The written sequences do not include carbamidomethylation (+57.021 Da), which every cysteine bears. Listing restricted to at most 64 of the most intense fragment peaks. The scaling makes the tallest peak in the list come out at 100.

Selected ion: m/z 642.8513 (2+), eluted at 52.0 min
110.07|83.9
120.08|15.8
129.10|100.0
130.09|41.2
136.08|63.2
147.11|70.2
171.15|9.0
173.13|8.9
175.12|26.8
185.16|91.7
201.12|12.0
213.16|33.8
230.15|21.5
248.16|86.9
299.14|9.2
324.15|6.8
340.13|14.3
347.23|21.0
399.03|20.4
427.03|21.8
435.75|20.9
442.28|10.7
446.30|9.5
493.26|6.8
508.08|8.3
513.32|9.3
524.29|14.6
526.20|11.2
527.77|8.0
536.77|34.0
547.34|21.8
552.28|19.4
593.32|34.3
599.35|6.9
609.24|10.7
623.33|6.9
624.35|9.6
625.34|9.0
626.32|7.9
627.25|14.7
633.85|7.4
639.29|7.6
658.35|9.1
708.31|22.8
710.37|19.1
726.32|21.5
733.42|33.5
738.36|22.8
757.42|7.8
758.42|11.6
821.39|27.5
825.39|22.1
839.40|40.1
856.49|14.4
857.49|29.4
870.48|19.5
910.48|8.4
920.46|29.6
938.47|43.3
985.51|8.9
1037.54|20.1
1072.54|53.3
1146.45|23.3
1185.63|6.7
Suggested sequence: VLSDHWTVVTK
Estimated confidence: 0.99
Modifications: none | Mass error: +0.5 ppm | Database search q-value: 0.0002
Fragment matches:
110.07|83.9 (Imm-H)
120.08|15.8 (unassigned)
129.10|100.0 (y1-H2O)
130.09|41.2 (y1-NH3)
136.08|63.2 (unassigned)
147.11|70.2 (y1)
171.15|9.0 (unassigned)
173.13|8.9 (int LS-CO)
175.12|26.8 (unassigned)
185.16|91.7 (a2)
201.12|12.0 (int LS)
213.16|33.8 (b2)
230.15|21.5 (y2-H2O)
248.16|86.9 (y2)
299.14|9.2 (unassigned)
324.15|6.8 (int HW)
340.13|14.3 (int SDH)
347.23|21.0 (y3)
399.03|20.4 (unassigned)
427.03|21.8 (unassigned)
435.75|20.9 (y7^2)
442.28|10.7 (unassigned)
446.30|9.5 (y4)
493.26|6.8 (y8^2)
508.08|8.3 (unassigned)
513.32|9.3 (unassigned)
524.29|14.6 (a5)
526.20|11.2 (int SDHW)
527.77|8.0 (y9-H2O^2)
536.77|34.0 (y9^2)
547.34|21.8 (y5)
552.28|19.4 (b5)
593.32|34.3 (y10^2)
599.35|6.9 (unassigned)
609.24|10.7 (unassigned)
623.33|6.9 (unassigned)
624.35|9.6 (unassigned)
625.34|9.0 (unassigned)
626.32|7.9 (unassigned)
627.25|14.7 (unassigned)
633.85|7.4 (parent-H2O^2)
639.29|7.6 (unassigned)
658.35|9.1 (unassigned)
708.31|22.8 (unassigned)
710.37|19.1 (unassigned)
726.32|21.5 (unassigned)
733.42|33.5 (y6)
738.36|22.8 (b6)
757.42|7.8 (unassigned)
758.42|11.6 (unassigned)
821.39|27.5 (b7-H2O)
825.39|22.1 (unassigned)
839.40|40.1 (b7)
856.49|14.4 (unassigned)
857.49|29.4 (unassigned)
870.48|19.5 (y7)
910.48|8.4 (a8)
920.46|29.6 (b8-H2O)
938.47|43.3 (b8)
985.51|8.9 (y8)
1037.54|20.1 (b9)
1072.54|53.3 (y9)
1146.45|23.3 (unassigned)
1185.63|6.7 (y10)

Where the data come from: Enzyme: trypsin. The peptide ions were fragmented by HCD; the mass spectrometer was Orbitrap Exploris 480.